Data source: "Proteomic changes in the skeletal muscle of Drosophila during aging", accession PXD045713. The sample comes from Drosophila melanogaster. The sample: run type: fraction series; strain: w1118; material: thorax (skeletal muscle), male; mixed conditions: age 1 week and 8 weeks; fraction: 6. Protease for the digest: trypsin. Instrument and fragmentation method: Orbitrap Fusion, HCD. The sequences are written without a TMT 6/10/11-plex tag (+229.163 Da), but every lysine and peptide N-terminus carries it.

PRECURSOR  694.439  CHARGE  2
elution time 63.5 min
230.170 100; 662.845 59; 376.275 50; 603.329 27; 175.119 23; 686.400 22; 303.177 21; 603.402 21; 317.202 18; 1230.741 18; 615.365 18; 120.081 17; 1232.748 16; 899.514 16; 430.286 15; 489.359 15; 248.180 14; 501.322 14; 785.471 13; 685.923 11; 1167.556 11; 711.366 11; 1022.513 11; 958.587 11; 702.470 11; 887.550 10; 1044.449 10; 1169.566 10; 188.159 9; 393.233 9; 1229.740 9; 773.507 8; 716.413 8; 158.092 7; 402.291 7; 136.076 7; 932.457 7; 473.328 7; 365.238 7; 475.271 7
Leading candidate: SLANAVNLK
Conf.: 99%
Modifications: only the fixed ones
Molecular formula: C56[13C]8H112N14[15N]2O17
Theoretical neutral mass: 1386.8600 Da
Backbone bonds with an ion: 8 of 8
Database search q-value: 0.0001
Fragment assignments:
| m/z | ion |
|---|---|
| 230.170 | tag ion |
| 317.202 | b1 |
| 376.275 | y1 |
| 402.291 | a2 |
| 430.286 | b2 |
| 473.328 | a3 |
| 489.359 | y2 |
| 501.322 | b3 |
| 603.402 | y3 |
| 615.365 | b4 |
| 685.923 | p-NH3^2 |
| 686.400 | b5 |
| 702.470 | y4 |
| 773.507 | y5 |
| 785.471 | b6 |
| 887.550 | y6 |
| 899.514 | b7 |
| 958.587 | y7 |